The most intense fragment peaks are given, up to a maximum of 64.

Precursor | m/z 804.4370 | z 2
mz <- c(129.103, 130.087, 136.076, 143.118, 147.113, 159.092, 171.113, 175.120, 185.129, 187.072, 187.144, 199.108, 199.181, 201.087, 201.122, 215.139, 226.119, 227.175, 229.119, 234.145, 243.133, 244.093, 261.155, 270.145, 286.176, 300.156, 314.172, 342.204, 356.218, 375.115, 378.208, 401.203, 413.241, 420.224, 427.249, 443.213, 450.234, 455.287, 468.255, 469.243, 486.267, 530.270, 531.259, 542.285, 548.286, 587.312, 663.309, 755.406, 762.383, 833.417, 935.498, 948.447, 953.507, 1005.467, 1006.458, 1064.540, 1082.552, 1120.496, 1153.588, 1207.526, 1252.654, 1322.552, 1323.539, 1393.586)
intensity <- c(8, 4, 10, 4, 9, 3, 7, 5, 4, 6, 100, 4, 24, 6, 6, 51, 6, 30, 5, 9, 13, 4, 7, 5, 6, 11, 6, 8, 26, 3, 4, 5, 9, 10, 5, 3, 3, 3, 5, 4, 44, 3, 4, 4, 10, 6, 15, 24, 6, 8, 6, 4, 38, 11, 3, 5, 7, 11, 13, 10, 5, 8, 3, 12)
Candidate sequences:
* ILEVAEPTPATPQNK, 0.99
Mods: none | Theoretical neutral mass: 1606.8566 Da | Share of listed intensity explained: 43% | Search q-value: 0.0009 | Organism: Caenorhabditis elegans | Measured neutral mass: 1606.859 Da | Specificity: one end was not made by the enzyme
Marked peaks:
486.267	y4
953.507	y9
227.175	b2
356.218	b3
755.406	y7
199.181	a2
1153.588	y11
300.156	int(EVA)
147.113	y1
413.241	int(LEVA)
129.103	y1-H2O
342.204	int(LEV)
261.155	y2
1082.552	y10
587.312	y5
935.498	y9-H2O
1064.540	y10-H2O
468.255	y9-H2O 2+
1252.654	y12
270.145	int(TPA)
130.087	y1-NH3
378.208	y7 2+
469.243	y4-NH3
455.287	b4

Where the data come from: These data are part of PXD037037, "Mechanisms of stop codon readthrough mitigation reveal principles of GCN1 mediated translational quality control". Organisms in this study: Caenorhabditis elegans and Homo sapiens. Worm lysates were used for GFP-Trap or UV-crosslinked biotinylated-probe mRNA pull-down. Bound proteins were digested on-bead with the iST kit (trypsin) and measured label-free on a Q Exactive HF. Proteolytic enzyme: trypsin. MS2 spectra: HCD, acquired on Q Exactive HF.